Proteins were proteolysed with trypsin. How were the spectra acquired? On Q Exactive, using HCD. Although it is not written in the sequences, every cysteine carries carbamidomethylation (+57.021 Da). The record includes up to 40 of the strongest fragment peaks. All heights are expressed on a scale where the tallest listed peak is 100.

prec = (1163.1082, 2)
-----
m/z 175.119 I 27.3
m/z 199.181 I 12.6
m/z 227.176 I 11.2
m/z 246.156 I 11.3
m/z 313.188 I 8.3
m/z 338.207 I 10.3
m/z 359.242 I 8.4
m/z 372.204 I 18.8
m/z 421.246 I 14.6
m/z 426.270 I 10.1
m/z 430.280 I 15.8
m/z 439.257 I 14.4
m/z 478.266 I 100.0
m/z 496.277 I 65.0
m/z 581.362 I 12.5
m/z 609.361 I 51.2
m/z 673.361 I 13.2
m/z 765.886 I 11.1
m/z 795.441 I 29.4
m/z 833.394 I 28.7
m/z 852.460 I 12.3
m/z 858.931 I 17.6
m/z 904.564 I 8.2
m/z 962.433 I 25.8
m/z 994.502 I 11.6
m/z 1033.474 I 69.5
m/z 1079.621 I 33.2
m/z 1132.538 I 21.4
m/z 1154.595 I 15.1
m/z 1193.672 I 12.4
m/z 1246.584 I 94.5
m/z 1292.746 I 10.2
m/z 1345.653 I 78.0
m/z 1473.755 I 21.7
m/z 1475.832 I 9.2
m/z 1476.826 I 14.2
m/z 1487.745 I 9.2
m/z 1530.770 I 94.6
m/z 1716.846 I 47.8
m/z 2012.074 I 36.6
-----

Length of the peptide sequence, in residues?
Residues: 22.

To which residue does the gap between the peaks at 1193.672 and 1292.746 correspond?
The gap is 99.074, which matches valine (V), residue mass 99.068.

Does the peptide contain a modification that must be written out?
Yes. On the peptide: cyclisation to pyroglutamate on the N-terminus.

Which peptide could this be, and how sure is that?
[-17.0265]-QLITGLWGKVNVAECGGEALAR, very high

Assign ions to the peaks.
y1 = 175.119, internal LI-CO = 199.181, internal LI = 227.176, y2 = 246.156, internal VNV = 313.188, b3 = 338.207, y3 = 359.242, internal WGK = 372.204, b4-H2O = 421.246, y4 = 430.280, b4 = 439.257, b5-H2O = 478.266, b5 = 496.277, a6 = 581.362, b6 = 609.361, y7 = 673.361, y15++ = 765.886, b7 = 795.441, y8 = 833.394, b8 = 852.460, y16++ = 858.931, y9 = 962.433, y19++ = 994.502, y10 = 1033.474, b10 = 1079.621, y11 = 1132.538, precursor-NH3++ = 1154.595, b11 = 1193.672, y12 = 1246.584, b12 = 1292.746, y13 = 1345.653, y14 = 1473.755, y15 = 1530.770, y16 = 1716.846

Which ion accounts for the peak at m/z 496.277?
At m/z 496.277 the ion is b5, which denotes the first 5 residues (QLITG), charge 1+.

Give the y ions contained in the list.
y1, y2, y3, y4, y7, y8, y9, y10, y11, y12, y13, y14, y15, y16 and y19.

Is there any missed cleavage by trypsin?
missed=1; after K9.